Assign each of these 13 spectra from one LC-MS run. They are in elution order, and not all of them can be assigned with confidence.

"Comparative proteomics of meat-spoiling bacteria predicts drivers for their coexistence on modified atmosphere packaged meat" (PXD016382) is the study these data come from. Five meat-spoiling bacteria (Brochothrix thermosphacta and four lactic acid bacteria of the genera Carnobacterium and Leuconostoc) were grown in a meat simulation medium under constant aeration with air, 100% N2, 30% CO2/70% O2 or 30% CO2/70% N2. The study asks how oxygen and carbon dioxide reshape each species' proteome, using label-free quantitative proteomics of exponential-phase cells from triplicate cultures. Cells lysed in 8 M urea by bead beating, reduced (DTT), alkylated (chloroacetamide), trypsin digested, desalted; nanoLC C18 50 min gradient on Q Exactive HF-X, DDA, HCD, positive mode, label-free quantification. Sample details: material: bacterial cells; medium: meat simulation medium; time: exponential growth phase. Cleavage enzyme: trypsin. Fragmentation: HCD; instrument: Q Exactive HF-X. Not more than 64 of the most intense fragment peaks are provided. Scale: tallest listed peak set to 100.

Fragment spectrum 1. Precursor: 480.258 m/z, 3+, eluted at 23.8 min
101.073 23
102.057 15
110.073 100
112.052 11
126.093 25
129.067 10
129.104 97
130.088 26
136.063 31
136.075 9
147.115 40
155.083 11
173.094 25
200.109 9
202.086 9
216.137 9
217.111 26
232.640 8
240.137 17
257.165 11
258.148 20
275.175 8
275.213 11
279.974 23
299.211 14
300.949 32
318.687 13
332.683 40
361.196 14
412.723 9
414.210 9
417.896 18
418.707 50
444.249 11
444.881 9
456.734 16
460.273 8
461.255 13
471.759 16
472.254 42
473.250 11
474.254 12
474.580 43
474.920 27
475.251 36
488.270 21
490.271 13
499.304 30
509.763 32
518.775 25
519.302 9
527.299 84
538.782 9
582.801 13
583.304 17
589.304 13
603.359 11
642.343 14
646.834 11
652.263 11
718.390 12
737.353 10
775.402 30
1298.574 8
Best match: RAEGIHGDLSQQK
How sure: 0.99
Close rivals: none
Modified residues: none
Monoisotopic mass: 1437.7324 Da
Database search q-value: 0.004
Fragment ions:
  147.115 y1 +K
  275.175 y2 +Q
  490.271 y4 +SQ
  603.359 y5 +L
  718.390 y6 +D
  775.402 y7 +G
  456.734 y8^2 +H
  414.210 b4
  527.299 b5 +I
  332.683 b6^2 +H
  361.196 b7^2 +G
  418.707 b8^2 +D
  475.251 b9^2 +L
  518.775 b10^2 +S
  582.801 b11^2 +Q
  646.834 b12^2 +Q
  129.104 y1-H2O
  130.088 y1-NH3
  257.165 y2-H2O
  258.148 y2-NH3
  472.254 y4-H2O
  509.763 b10-H2O^2
  499.304 a5
  474.254 p-H2O^3
  474.580 p-NH3^3
  101.073 immonium Q
  102.057 immonium E
  110.073 immonium H
  583.304 b11^2 isotope

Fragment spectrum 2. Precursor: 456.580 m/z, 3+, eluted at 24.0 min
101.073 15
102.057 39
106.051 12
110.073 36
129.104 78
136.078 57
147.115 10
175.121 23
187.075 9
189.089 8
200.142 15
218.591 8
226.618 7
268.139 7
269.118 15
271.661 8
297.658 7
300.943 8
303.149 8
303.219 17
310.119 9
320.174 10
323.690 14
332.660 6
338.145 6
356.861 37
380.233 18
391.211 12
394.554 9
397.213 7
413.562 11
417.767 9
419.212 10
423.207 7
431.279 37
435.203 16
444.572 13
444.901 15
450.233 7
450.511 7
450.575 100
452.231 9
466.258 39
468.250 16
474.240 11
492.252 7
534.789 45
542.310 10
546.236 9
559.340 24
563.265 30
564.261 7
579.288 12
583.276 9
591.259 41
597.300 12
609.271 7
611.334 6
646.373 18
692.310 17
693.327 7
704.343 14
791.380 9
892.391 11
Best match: EGIHGDLSQQKR
How sure: 0.99
Close rivals: none
Modified residues: none
Monoisotopic mass: 1366.6953 Da
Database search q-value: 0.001
Fragment ions:
  175.121 y1 +R
  303.219 y2 +K
  431.279 y3 +Q
  559.340 y4 +Q
  646.373 y5 +S
  323.690 y5^2
  380.233 y6^2 +L
  466.258 y8^2 +GD
  534.789 y9^2 +H
  356.861 y9^3
  394.554 y10^3 +I
  413.562 y11^3 +G
  187.075 b2 +EG
  609.271 b6
  542.310 y4-NH3
  271.661 y4-NH3^2
  611.334 y11-NH3^2
  419.212 b4-H2O
  591.259 b6-H2O
  704.343 b7-H2O
  791.380 b8-H2O
  102.057 a1
  450.575 p-H2O^3
  310.119 int(HGD)
  423.207 int(IHGD)
  101.073 immonium Q
  110.073 immonium H

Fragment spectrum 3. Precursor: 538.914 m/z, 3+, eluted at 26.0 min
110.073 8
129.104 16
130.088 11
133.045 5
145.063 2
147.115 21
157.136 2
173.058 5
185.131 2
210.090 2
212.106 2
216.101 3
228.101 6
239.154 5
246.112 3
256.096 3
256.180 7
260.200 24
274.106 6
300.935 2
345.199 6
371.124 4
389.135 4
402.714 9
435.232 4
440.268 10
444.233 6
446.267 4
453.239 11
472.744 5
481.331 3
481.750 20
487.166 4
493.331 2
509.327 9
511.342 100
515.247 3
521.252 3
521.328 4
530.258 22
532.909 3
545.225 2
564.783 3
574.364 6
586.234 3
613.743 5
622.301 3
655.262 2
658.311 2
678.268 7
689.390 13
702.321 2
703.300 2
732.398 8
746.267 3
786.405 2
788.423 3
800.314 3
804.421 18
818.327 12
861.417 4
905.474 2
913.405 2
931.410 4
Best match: QT[Dehydrated]C[Carbamidomethyl]DVC[Carbamidomethyl]HGTGQEIK
How sure: 0.80
Close rivals: QTC[Carbamidomethyl]D[Dehydrated]VC[Carbamidomethyl]HGTGQEIK 0.10
Fragment ions (best match):
  147.115 y1 +K
  260.200 y2 +I
  732.398 y7
  435.232 y8^2 +H
  515.247 y9^2 +C[Carbamidomethyl]
  564.783 y10^2 +V
  622.301 y11^2 +D
  702.321 y12^2 +C[Carbamidomethyl]
  212.106 b2 +QT[Dehydrated]
  487.166 b4 +C[Carbamidomethyl]D
  586.234 b5 +V
  746.267 b6 +C[Carbamidomethyl]
  613.743 b11^2
  678.268 b12^2 +E
  129.104 y1-H2O
  130.088 y1-NH3
  532.909 p-H2O^3
  216.101 int(GTG)
  110.073 immonium H
  133.045 immonium C(cam)

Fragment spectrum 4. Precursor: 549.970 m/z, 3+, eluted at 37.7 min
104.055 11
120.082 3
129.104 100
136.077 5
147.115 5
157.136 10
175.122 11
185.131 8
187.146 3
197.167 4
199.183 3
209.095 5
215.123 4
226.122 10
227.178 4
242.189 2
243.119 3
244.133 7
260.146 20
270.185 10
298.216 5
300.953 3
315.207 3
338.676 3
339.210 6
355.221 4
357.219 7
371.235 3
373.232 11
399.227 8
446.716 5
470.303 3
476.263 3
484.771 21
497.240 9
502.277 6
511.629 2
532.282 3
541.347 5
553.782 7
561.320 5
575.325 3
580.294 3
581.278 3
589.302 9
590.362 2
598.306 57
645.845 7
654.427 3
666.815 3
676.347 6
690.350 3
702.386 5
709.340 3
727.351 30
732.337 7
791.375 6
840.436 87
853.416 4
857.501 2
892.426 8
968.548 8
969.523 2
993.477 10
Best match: DKLLALTTDDNSGKR at M+1
How sure: 0.99
Close rivals: none
Modified residues: none
Monoisotopic mass: 1645.8635 Da
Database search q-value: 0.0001
Fragment ions:
  175.122 y1 +R
  561.320 y5
  676.347 y6 +D
  338.676 y6^2
  791.375 y7 +D
  892.426 y8 +T
  446.716 y8^2
  993.477 y9 +T
  497.240 y9^2
  553.782 y10^2 +L
  589.302 y11^2 +A
  645.845 y12^2 +L
  702.386 y13^2 +L
  244.133 b2 +DK
  357.219 b3 +L
  470.303 b4 +L
  541.347 b5 +A
  654.427 b6 +L
  580.294 y11-H2O^2
  226.122 b2-H2O
  339.210 b3-H2O
  298.216 int(LLA)

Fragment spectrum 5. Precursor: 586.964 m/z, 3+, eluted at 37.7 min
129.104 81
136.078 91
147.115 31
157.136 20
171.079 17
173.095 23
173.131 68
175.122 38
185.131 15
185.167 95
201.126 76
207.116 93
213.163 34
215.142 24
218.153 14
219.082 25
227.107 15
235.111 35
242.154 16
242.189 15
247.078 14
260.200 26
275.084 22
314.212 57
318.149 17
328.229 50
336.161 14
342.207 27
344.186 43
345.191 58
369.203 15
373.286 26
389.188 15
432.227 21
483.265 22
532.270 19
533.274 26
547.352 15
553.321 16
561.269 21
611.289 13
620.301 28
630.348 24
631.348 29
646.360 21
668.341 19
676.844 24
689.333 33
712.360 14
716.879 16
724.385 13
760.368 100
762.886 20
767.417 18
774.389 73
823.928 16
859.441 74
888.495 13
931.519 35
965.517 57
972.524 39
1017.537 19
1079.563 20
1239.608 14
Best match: AYTAIC[Carbamidomethyl]NPTVN[Deamidated]SYKR
How sure: 0.99
Close rivals: none
Modified residues: carbamidomethylation on C6 and deamidation on N11
Monoisotopic mass: 1757.8407 Da
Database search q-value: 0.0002
Fragment ions:
  175.122 y1 +R
  553.321 y4 +SYK
  668.341 y5 +N[Deamidated]
  767.417 y6 +V
  965.517 y8 +PT
  483.265 y8^2
  1079.563 y9 +N
  1239.608 y10 +C[Carbamidomethyl]
  620.301 y10^2
  676.844 y11^2 +I
  712.360 y12^2 +A
  762.886 y13^2 +T
  235.111 b2 +AY
  336.161 b3 +T
  611.289 y10-H2O^2
  318.149 b3-H2O
  389.188 b4-H2O
  207.116 a2
  136.078 immonium Y

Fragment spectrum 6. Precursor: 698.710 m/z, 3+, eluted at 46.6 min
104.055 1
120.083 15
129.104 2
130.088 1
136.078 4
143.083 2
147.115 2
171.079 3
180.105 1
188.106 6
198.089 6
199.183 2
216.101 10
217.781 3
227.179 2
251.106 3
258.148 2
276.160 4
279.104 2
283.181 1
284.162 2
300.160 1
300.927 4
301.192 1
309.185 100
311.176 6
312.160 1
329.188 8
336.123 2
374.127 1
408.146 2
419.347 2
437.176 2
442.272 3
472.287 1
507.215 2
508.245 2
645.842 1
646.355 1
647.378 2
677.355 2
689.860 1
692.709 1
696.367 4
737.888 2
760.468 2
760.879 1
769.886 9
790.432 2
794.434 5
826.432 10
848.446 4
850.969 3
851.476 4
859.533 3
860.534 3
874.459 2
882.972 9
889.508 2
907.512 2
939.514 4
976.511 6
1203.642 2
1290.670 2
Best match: NTILIM[Oxidation]TSNLGATSLRDEK at M+1
How sure: 0.99
Close rivals: none
Modified residues: oxidation on M6
Monoisotopic mass: 2092.0834 Da
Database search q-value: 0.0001
Fragment ions:
  147.115 y1 +K
  276.160 y2 +E
  848.446 y7
  976.511 y9 +GA
  1203.642 y11 +NL
  1290.670 y12 +S
  645.842 y12^2
  696.367 y13^2 +T
  769.886 y14^2 +M[Oxidation]
  826.432 y15^2 +I
  882.972 y16^2 +L
  939.514 y17^2 +I
  216.101 b2 +NT
  329.188 b3 +I
  442.272 b4 +L
  129.104 y1-H2O
  130.088 y1-NH3
  258.148 y2-H2O
  737.888 y14-CH4SO^2
  760.879 y14-H2O^2
  794.434 y15-CH4SO^2
  850.969 y16-CH4SO^2
  874.459 y16-NH3^2
  907.512 y17-CH4SO^2
  198.089 b2-H2O
  311.176 b3-H2O
  312.160 b3-NH3
  188.106 a2
  301.192 a3
  692.709 p-NH3^3
  336.123 int(M[Oxidation]TS)
  104.055 immonium M
  851.476 y16-CH4SO^2 isotope

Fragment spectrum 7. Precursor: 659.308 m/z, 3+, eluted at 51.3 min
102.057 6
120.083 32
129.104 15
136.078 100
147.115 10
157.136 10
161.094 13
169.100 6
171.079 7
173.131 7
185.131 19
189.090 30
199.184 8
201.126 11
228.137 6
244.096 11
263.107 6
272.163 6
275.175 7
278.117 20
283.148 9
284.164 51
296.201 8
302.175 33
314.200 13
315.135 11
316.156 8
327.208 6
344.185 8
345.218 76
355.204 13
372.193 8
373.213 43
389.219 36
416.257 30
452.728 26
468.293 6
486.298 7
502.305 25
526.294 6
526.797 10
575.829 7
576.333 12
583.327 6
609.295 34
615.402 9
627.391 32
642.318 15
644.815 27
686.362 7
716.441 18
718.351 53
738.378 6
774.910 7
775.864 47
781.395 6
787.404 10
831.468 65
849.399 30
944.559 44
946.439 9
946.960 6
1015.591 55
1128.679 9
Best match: GGYFDFAPTDLGENC[Carbamidomethyl]RR at M+1
How sure: 0.90
Close rivals: none
Modified residues: carbamidomethylation on C15
Monoisotopic mass: 1973.8690 Da
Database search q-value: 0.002
Fragment ions:
  452.728 y7^2
  609.295 y10^2 +PTD
  644.815 y11^2 +A
  718.351 y12^2 +F
  775.864 y13^2 +D
  849.399 y14^2 +F
  278.117 b3 +GGY
  314.200 y2-NH3
  102.057 immonium E
  120.083 immonium F
  136.078 immonium Y

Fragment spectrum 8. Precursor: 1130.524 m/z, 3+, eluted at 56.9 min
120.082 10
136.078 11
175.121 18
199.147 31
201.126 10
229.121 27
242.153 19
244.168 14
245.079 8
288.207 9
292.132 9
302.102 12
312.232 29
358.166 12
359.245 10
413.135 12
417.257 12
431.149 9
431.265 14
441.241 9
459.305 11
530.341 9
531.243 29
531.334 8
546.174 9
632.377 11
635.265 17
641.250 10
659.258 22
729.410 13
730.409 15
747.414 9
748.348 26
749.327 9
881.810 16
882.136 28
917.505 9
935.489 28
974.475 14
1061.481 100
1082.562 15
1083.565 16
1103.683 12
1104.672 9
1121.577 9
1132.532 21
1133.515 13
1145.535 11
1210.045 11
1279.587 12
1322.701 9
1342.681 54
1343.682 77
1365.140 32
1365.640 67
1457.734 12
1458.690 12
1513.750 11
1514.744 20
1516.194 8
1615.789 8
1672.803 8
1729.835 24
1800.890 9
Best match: LDENGEPTLELN[Deamidated]DKGGYFDFAPTDLGENC[Carbamidomethyl]R at M+2
How sure: 0.60
Close rivals: LDEN[Deamidated]GEPTLELNDKGGYFDFAPTDLGENC[Carbamidomethyl]R at M+2 0.30
Fragment ions (best match):
  175.121 y1 +R
  635.265 y5
  748.348 y6 +L
  1061.481 y9 +PTD
  531.243 y9^2
  1279.587 y11 +FA
  1210.045 y21^2
  1365.640 y24^2 +PTL
  229.121 b2 +LD
  358.166 b3 +E
  641.250 b6-NH3
  201.126 a2
  441.241 int(EPTL)
  120.082 immonium F
  136.078 immonium Y

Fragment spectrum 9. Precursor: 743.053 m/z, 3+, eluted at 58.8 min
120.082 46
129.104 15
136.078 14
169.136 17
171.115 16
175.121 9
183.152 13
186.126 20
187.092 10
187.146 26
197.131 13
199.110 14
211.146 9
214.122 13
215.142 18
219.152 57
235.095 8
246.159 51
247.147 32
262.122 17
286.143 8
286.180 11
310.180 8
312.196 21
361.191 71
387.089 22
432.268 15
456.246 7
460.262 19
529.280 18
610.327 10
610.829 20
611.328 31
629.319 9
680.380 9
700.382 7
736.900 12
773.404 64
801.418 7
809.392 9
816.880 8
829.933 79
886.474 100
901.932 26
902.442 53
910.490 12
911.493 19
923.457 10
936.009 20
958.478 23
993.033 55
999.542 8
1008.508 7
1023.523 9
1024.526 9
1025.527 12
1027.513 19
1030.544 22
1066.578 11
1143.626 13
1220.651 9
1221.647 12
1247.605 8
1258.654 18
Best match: TPILGLDVW[Dioxidation]EHAYYLNYK
How sure: 0.35
Close rivals: none
Fragment ions:
  310.180 y2 +YK
  816.880 y12^2
  901.932 y14^2 +GL
  958.478 y15^2 +L
  199.110 b2 +TP
  312.196 b3 +I
  129.104 y1-H2O
  171.115 a2
  136.078 immonium Y
  902.442 y14^2 isotope

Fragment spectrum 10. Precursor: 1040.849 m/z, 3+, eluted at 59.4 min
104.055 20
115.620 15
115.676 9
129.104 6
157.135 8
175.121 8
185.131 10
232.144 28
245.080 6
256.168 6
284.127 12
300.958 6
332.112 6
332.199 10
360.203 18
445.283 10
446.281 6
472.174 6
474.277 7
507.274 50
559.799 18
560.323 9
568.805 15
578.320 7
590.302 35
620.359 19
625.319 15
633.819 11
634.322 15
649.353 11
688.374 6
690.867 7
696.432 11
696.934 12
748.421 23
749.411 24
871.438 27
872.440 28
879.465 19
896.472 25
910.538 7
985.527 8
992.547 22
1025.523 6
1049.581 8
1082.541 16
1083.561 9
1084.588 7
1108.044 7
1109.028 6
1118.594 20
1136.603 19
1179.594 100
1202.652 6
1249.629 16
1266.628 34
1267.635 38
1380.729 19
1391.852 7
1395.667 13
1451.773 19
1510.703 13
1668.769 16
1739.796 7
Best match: AIAAGGHAVMLGSMLAGTDESPGEFEIFQGR at M+1
How sure: 0.99
Close rivals: none
Modified residues: none
Monoisotopic mass: 3118.4852 Da
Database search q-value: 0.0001
Fragment ions:
  175.121 y1 +R
  232.144 y2 +G
  360.203 y3 +Q
  507.274 y4 +F
  620.359 y5 +I
  749.411 y6 +E
  896.472 y7 +F
  1025.523 y8 +E
  1082.541 y9 +G
  1179.594 y10 +P
  590.302 y10^2
  1266.628 y11 +S
  633.819 y11^2
  1395.667 y12 +E
  1510.703 y13 +D
  1668.769 y15 +GT
  1739.796 y16 +A
  185.131 b2 +AI
  256.168 b3 +A
  649.353 b8
  748.421 b9 +V
  879.465 b10 +M
  992.547 b11 +L
  1049.581 b12 +G
  1136.603 b13 +S
  568.805 b13^2
  1267.635 b14 +M
  634.322 b14^2
  1380.729 b15 +L
  690.867 b15^2
  1451.773 b16 +A
  1118.594 b13-H2O
  559.799 b13-H2O^2
  1249.629 b14-H2O
  625.319 b14-H2O^2
  157.135 a2
  245.080 int(DE)
  284.127 int(PGE)
  332.112 int(DES)
  104.055 immonium M

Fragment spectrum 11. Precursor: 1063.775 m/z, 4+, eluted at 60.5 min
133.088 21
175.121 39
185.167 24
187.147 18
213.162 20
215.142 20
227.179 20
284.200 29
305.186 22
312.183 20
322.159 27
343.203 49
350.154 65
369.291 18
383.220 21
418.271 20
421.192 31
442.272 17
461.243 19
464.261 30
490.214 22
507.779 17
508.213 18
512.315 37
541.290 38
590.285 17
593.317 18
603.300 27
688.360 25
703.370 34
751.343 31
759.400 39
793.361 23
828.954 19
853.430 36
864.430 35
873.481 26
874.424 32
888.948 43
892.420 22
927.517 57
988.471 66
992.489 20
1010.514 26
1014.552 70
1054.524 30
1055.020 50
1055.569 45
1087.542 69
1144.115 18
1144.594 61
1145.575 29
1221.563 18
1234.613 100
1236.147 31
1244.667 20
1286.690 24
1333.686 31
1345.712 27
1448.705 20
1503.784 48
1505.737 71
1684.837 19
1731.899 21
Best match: VIEDFM[Oxidation]IQGGDPDGTGMGGESIWGKPFGVEISPELYHIR at M+2
How sure: 0.90
Close rivals: none
Modified residues: oxidation on M6
Monoisotopic mass: 4249.0136 Da
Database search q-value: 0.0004
Fragment ions:
  175.121 y1 +R
  927.517 y7
  464.261 y7^2
  1014.552 y8 +S
  507.779 y8^2
  828.954 y14^2
  1236.147 y22^2
  1010.514 y28^3
  213.162 b2 +VI
  751.343 b6
  864.430 b7 +I
  992.489 b8 +Q
  1221.563 b11 +GGD
  1684.837 y32-H2O^2
  185.167 a2

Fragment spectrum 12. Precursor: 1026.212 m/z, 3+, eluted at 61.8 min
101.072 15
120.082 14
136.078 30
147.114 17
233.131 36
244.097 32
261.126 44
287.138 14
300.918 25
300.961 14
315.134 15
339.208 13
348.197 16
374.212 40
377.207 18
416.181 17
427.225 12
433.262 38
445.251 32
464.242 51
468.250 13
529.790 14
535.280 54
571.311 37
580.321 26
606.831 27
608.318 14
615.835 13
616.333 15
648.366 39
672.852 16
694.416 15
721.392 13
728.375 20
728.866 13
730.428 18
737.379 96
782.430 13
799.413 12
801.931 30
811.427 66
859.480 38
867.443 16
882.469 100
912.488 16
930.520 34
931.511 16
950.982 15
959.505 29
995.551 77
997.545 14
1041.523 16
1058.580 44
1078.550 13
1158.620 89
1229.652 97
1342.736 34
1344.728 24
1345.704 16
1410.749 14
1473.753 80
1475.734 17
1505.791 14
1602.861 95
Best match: YLRPSIEAQTANEPYLAYLAYLASTEK at M+1
How sure: 0.99
Close rivals: none
Modified residues: none
Monoisotopic mass: 3074.5601 Da
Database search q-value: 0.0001
Fragment ions:
  147.114 y1 +K
  377.207 y3 +TE
  464.242 y4 +S
  535.280 y5 +A
  648.366 y6 +L
  811.427 y7 +Y
  882.469 y8 +A
  995.551 y9 +L
  1158.620 y10 +Y
  1229.652 y11 +A
  1342.736 y12 +L
  1505.791 y13 +Y
  1602.861 y14 +P
  801.931 y14^2
  433.262 b3 +YLR
  730.428 b6 +PSI
  859.480 b7 +E
  930.520 b8 +A
  1058.580 b9 +Q
  529.790 b9^2
  580.321 b10^2 +T
  615.835 b11^2 +A
  1344.728 b12 +N
  672.852 b12^2
  1473.753 b13 +E
  737.379 b13^2
  867.443 b15^2 +PY
  959.505 b17^2 +LA
  571.311 b10-H2O^2
  606.831 b11-H2O^2
  728.375 b13-H2O^2
  728.866 b13-NH3^2
  950.982 b17-NH3^2
  233.131 int(PY-CO)
  244.097 int(NE)
  261.126 int(PY)
  287.138 int(TAN)
  315.134 int(ANE)
  348.197 int(YLA)
  374.212 int(PYL)
  416.181 int(TANE)
  427.225 int(PSIE)
  445.251 int(PYLA)
  608.318 int(PYLAY)
  101.072 immonium Q
  136.078 immonium Y
  616.333 b11^2 isotope

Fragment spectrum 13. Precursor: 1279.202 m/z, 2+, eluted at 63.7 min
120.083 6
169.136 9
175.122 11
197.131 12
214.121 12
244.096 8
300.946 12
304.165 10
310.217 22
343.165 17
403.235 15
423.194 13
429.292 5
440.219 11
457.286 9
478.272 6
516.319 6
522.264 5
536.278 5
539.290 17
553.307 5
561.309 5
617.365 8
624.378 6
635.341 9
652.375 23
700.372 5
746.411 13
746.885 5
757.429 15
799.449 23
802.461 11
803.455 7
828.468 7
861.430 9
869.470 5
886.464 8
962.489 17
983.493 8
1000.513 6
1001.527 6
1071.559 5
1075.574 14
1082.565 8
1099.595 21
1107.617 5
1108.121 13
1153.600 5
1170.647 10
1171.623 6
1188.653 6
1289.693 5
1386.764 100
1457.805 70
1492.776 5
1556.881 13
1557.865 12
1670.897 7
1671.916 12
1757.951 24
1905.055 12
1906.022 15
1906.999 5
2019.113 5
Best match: VNEPVLFSNVAPTLLTDETIVER at M+1
How sure: 0.98
Close rivals: none
Modified residues: none
Monoisotopic mass: 2555.3483 Da
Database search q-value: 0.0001
Fragment ions:
  175.122 y1 +R
  304.165 y2 +E
  403.235 y3 +V
  516.319 y4 +I
  617.365 y5 +T
  746.411 y6 +E
  861.430 y7 +D
  962.489 y8 +T
  1075.574 y9 +L
  1188.653 y10 +L
  1289.693 y11 +T
  1386.764 y12 +P
  1457.805 y13 +A
  1556.881 y14 +V
  1670.897 y15 +N
  1757.951 y16 +S
  1107.617 y20^2
  214.121 b2 +VN
  343.165 b3 +E
  440.219 b4 +P
  539.290 b5 +V
  652.375 b6 +L
  799.449 b7 +F
  1000.513 b9 +SN
  1099.595 b10 +V
  1170.647 y10-H2O
  1171.623 y10-NH3
  423.194 b4-NH3
  522.264 b5-NH3
  635.341 b6-NH3
  983.493 b9-NH3
  1082.565 b10-NH3
  1153.600 b11-NH3
  624.378 a6
  169.136 int(PV-CO)
  197.131 int(PV)
  244.096 int(NE)
  310.217 int(PVL)
  457.286 int(PVLF)
  120.083 immonium F
  1108.121 y20^2 isotope